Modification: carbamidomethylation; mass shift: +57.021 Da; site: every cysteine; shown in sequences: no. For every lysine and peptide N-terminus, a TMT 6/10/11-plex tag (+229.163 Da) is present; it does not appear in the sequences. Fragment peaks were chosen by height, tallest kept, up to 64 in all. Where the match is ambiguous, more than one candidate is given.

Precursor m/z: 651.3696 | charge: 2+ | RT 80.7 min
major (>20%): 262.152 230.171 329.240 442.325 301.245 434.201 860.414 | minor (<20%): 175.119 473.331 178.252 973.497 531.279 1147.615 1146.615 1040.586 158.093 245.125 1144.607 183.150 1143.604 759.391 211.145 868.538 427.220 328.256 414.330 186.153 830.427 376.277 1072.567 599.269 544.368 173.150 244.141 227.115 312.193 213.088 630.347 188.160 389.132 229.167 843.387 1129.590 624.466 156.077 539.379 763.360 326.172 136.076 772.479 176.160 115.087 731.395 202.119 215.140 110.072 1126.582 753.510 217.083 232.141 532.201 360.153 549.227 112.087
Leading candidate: VLPLTDGDSR
How sure: confident, 99%
Error: +4.4 ppm; Organism: Desulfitobacterium hafniense; Neutral mass: 1300.725 Da; Residues the ladder does not order: L4-T5, G7-D8
Assigned peaks: 112.087 = imm R-NH3, 158.093 = y1-NH3, 175.119 = y1, 183.150 = internal LP-CO, 211.145 = internal LP, 215.140 = internal LT, 217.083 = internal TD, 230.171 = whole tag, 244.141 = y2-H2O, 245.125 = y2-NH3, 262.152 = y2, 301.245 = a1, 312.193 = internal PLT, 329.240 = b1, 360.153 = y3-NH3, 389.132 = internal TDGD, 414.330 = a2, 427.220 = internal PLTD, 434.201 = y4, 442.325 = b2, 532.201 = y5-NH3, 539.379 = b3, 549.227 = y5, 599.269 = internal PLTDGD, 753.510 = b5, 763.360 = y7, 843.387 = y8-NH3, 860.414 = y8, 868.538 = b6, 973.497 = y9, 1040.586 = b8

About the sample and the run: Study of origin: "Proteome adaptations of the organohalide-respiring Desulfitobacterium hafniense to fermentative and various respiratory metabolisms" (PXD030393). Biological source: Desulfitobacterium hafniense DCB-2. Sample details: strain: DCB-2; material: cells; extract: OFF-Gel peptide fraction; fraction: 01. The enzyme used for digestion was trypsin. Spectra were recorded on Orbitrap Fusion Lumos using HCD fragmentation.